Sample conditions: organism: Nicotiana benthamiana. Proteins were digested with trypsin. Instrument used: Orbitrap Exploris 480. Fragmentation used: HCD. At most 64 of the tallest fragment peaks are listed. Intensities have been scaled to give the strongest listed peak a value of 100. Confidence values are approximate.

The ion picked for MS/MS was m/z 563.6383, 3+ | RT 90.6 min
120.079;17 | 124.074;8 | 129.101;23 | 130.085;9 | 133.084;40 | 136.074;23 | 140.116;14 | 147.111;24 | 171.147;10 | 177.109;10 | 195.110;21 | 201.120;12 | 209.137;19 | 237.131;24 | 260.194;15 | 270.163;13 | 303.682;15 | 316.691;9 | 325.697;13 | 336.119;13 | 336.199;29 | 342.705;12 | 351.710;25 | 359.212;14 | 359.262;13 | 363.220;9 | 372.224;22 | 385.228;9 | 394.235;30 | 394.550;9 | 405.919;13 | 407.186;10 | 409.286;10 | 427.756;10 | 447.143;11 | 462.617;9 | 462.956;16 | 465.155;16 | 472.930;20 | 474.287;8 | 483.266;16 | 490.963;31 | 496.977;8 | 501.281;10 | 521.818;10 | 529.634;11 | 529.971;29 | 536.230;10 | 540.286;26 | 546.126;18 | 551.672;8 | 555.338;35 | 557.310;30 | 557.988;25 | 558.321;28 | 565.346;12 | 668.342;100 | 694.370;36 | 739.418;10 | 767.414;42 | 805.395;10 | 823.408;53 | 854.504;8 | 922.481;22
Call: HVVFGQVVEGYDVIK
P(correct): 0.99
Molecular formula: C79H121N19O22
Intensity explained: 44%
Bond coverage: 12 of 14
Precursor neutral mass: 1687.893 Da
Residues the ladder does not order: H1-V2, G10-Y11
Assignments: 120.079 imm. F, 129.101 y1-H2O, 130.085 y1-NH3, 136.074 imm. Y, 147.111 y1, 209.137 a2, 237.131 b2, 260.194 y2, 336.199 b3, 359.262 y3, 465.155 int. EGYD, 474.287 y4, 483.266 b4, 540.286 b5, 668.342 b6, 694.370 y6, 739.418 a7, 767.414 b7, 805.395 y7-H2O, 823.408 y7, 922.481 y8